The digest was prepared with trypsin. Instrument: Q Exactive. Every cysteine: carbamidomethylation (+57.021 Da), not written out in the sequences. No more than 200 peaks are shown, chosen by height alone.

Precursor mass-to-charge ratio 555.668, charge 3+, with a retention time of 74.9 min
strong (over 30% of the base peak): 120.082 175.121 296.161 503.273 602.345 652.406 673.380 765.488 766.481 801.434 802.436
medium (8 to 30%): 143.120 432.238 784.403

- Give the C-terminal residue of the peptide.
  Arginine, i.e. R.

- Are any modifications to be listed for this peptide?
  No, nothing to report.

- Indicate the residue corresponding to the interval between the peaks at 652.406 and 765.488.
  The separation is 113.082, consistent with leucine or isoleucine (L/I) at residue mass 113.084.

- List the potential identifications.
  KPLELAIVQAVAAWR
Estimated confidence: very high, 99%

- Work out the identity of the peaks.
  175.121 y1, 432.238 y3, 503.273 y4, 602.345 y5, 652.406 b6, 673.380 y6, 765.488 b7, 784.403 y7-NH3, 801.434 y7, 802.436 y7 M+1

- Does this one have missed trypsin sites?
  No.

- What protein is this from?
  Ribonuclease D (rnd, Q57DZ9), residues 208 to 222.

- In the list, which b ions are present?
  b6 and b7.

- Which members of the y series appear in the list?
  y1, y3, y4, y5, y6 and y7.